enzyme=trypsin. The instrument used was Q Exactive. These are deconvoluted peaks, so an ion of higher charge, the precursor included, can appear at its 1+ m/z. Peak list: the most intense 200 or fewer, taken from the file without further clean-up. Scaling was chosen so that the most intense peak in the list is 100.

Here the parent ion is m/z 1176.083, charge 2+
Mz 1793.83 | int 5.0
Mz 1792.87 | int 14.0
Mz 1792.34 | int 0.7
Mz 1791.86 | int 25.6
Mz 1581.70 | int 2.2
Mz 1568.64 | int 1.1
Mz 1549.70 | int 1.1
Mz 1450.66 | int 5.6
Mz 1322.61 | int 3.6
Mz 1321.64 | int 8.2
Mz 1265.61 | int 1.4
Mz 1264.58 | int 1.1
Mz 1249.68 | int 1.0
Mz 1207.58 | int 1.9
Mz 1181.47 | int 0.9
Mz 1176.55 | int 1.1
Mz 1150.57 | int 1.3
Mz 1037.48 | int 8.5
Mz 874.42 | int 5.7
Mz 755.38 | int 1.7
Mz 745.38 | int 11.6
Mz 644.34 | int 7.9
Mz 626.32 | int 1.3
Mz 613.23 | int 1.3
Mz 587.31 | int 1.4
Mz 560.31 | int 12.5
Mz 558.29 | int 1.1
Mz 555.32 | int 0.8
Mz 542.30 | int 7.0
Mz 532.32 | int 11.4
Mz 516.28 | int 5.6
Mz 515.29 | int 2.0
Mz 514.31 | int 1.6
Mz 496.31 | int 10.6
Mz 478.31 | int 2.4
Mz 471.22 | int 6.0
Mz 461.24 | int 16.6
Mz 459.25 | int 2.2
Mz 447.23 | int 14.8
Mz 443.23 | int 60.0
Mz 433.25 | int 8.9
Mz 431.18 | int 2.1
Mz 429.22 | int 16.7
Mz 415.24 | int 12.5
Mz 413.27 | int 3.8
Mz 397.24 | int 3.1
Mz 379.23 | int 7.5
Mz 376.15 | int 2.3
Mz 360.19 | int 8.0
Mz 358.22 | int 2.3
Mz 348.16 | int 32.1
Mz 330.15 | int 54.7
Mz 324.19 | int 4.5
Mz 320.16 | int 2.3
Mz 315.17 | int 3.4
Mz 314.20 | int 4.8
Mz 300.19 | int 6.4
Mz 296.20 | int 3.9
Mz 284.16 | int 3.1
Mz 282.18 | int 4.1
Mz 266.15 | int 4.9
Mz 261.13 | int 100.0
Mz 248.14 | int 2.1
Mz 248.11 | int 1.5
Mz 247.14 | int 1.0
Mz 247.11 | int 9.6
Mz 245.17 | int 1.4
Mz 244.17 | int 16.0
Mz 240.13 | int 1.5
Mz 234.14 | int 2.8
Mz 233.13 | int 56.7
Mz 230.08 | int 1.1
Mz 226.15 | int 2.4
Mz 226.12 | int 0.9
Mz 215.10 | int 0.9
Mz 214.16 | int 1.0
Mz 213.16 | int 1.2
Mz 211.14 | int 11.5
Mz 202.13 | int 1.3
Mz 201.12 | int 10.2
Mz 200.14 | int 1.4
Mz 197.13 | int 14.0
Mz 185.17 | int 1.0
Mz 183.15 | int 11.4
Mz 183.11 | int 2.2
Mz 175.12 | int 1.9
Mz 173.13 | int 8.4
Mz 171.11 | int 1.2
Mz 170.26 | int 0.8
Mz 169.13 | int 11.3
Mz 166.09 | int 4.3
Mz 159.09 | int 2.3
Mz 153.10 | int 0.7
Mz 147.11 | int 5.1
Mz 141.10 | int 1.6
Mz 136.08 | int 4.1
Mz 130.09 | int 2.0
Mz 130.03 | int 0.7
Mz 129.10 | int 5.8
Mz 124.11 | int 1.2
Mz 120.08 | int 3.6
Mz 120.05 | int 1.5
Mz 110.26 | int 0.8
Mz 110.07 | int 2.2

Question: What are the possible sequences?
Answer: M(ox)LSIVPLMEGGGLYETGAGGSAPK (near certain)

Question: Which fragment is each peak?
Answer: 147.11 [y1+]; 244.17 [y2+]; 459.25 [y5+]; 516.28 [y6+]; 587.31 [y7+]; 644.34 [y8+]; 745.38 [y9+]; 1037.48 [y11+]; 1150.57 [y12+]; 1207.58 [y13+]; 1321.64 [y15+]; 1581.70 [y17+]; 1791.86 [y19+]; 261.13 [b2+]; 348.16 [b3+]; 461.24 [b4+]; 560.31 [b5+]; 129.10 [y1-H2O+]; 130.09 [y1-NH3+]; 226.15 [y2-H2O+]; 626.32 [y8-H2O+]; 197.13 [b2-CH4SO+]; 284.16 [b3-CH4SO+]; 330.15 [b3-H2O+]; 397.24 [b4-CH4SO+]; 443.23 [b4-H2O+]; 496.31 [b5-CH4SO+]; 542.30 [b5-H2O+]; 120.05 [a1+]; 233.13 [a2+]; 320.16 [a3+]; 433.25 [a4+]; 532.32 [a5+]; 171.11 [int GL]; 173.13 [int LS-CO]; 183.11 [int LS-H2O]; 183.15 [int PL-CO]; 185.17 [int IV-CO]; 201.12 [int LS]; 211.14 [int PL]; 213.16 [int IV]; 282.18 [int SIV-H2O]; 300.19 [int SIV]; 413.27 [int LSIV]; 471.22 [int PLME]; 136.08 [imm(Y)]; 202.13 [int LS M+1]; 234.14 [a2+ M+1]; 245.17 [y2+ M+1]; 1792.87 [y19+ M+1]

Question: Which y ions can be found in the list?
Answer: y1, y2, y5, y6, y7, y8, y9, y11, y12, y13, y15, y17 and y19.